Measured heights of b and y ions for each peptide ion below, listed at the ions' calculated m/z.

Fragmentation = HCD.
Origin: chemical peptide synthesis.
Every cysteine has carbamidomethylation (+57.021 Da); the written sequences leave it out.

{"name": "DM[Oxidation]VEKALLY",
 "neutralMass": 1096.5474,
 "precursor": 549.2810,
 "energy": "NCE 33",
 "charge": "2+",
 "MZ": [182.081,263.070,295.165,345.660,362.138,402.202,491.181,607.381,619.276,690.313,736.424,803.397,835.492,916.481],
 "h": [100,73,37,4,22,4,19,8,10,56,15,73,18,11],
 "ion": ["y1","b2","y2","b6²⁺","b3","b7²⁺","b4","y5","b5","b6","y6","b7","y7","b8"]}

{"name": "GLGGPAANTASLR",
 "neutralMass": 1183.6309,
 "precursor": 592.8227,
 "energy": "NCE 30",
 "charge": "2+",
 "MZ": [171.113,175.119,228.134,285.156,288.203,375.235,446.272,450.749,453.246,479.259,507.770,524.283,547.320,564.312,661.363,732.400,803.437,900.490,957.511,1014.533],
 "h": [16,8,7,12,2,9,13,100,3,19,8,3,21,3,64,61,26,59,11,43],
 "ion": ["b2","y1","b3","b4","y2","y3","y4","y9²⁺","b6","y10²⁺","y11²⁺","b7","y5","y12²⁺","y6","y7","y8","y9","y10","y11"]}

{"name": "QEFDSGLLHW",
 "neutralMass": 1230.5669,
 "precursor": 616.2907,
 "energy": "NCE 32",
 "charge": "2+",
 "MZ": [205.097,258.108,342.156,405.177,455.240,514.246,568.324,625.346,712.378,827.405,974.473,1103.516],
 "h": [14,23,100,4,20,10,7,29,47,45,30,4],
 "ion": ["y1","b2","y2","b3","y3","b9²⁺","y4","y5","y6","y7","y8","y9"]}

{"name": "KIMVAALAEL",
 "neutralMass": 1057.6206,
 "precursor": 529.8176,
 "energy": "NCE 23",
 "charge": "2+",
 "MZ": [132.102,242.186,261.145,332.182,364.230,373.227,399.749,445.266,464.270,472.295,516.303,543.332,587.340,614.369,686.408,727.453,798.491,927.533],
 "h": [50,2,20,19,14,5,34,7,12,13,6,14,7,30,2,78,100,99],
 "ion": ["y1","b2","y2","y3","b7²⁺","b3","b8²⁺","y4","b9²⁺","b4","y5","b5","y6","b6","y7","b7","b8","b9"]}

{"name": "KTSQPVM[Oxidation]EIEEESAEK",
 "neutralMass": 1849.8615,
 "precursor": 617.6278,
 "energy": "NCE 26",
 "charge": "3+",
 "MZ": [147.113,271.650,321.184,347.193,394.702,434.225,445.241,459.223,467.722,515.766,542.293,563.267,580.287,605.761,641.362,692.310,703.821,788.397,821.352,917.440,934.436,1030.524,1063.479,1210.514],
 "h": [5,3,15,3,17,9,29,21,2,9,3,16,4,11,29,34,19,11,100,44,20,4,22,18],
 "ion": ["y1","b5²⁺","b6²⁺","y3","b7²⁺","y4","b4","b8²⁺","y8²⁺","b9²⁺","b5","y5","b10²⁺","y10²⁺","b6","y6","y12²⁺","b7","y7","b8","y8","b9","y9","y10"]}